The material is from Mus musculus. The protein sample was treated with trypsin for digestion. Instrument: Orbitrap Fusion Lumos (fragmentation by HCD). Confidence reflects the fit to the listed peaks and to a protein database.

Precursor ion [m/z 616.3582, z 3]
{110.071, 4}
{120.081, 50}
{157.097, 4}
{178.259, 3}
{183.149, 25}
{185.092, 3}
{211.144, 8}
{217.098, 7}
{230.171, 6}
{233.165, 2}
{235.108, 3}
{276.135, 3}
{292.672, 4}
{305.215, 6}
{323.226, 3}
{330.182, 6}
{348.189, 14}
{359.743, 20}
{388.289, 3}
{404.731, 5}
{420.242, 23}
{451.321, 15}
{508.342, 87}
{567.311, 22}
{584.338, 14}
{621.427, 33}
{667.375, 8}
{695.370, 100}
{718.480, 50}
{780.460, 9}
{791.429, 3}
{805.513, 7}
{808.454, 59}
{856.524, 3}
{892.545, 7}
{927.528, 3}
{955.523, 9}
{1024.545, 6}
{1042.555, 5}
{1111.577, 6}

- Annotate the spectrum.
  y1 +K(+304.21) (451.321); y2 +G (508.342); y3 +L (621.427); y4 +P (718.480); y4(2+) (359.743); y5 +S (805.513); y6 +S (892.545); b1 +(+304.21)-D (420.242); b2 +F (567.311); b3 +Q (695.370); b4 +L (808.454); b5 +F (955.523); b6 +S (1042.555); b4-NH3 (791.429); b6-H2O (1024.545); b7-H2O (1111.577); a3 (667.375); a4 (780.460); a5 (927.528); internal SP-CO (157.097); internal PL-CO (183.149); internal SP (185.092); internal PL (211.144); internal FS-H2O (217.098); internal FS (235.108); internal FQ (276.135); imm(F) (120.081); tag ion (305.215)

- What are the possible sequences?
  (+304.21)-DFQLFSSPLGK(+304.21)
How sure: very strong, 99%
Alternative assignments: none close

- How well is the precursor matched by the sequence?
  The mass error is +2.3 ppm, as the calculated m/z is 616.3568.

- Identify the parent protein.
  Serotransferrin (Tf, Q921I1), residues 300 to 310.

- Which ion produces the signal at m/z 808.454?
  It is b4 at m/z 808.454: the first 4 residues (DFQL), charge 1+.